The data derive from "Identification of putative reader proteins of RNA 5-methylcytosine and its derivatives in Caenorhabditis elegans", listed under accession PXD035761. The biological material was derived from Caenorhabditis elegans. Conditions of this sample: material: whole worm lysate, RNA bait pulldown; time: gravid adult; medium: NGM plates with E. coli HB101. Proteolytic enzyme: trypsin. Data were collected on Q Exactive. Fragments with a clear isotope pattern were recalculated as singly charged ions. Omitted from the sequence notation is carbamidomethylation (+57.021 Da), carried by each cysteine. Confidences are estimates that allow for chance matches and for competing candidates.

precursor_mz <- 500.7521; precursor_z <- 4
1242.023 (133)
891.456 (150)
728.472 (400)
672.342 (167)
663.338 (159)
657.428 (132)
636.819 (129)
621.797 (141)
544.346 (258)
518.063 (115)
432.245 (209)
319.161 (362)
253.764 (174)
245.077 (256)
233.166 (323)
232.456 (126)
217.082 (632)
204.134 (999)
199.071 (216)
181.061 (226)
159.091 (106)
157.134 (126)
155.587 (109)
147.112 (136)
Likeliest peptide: DELFVHRIEWDQLDGK
Estimated confidence: highly likely
Alternatives: -
PTMs: none
Mass error: -0.3 ppm
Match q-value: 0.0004
Neutral mass: 1998.979 Da
Residues the ladder does not order: D1-E2, L3-W10, D11-Q12
Ions assigned:
y2 204.134
a2 217.082
y3 319.161
b2 245.077
y4 432.245
b10^2 663.338
y1 147.112
imm(W) 159.091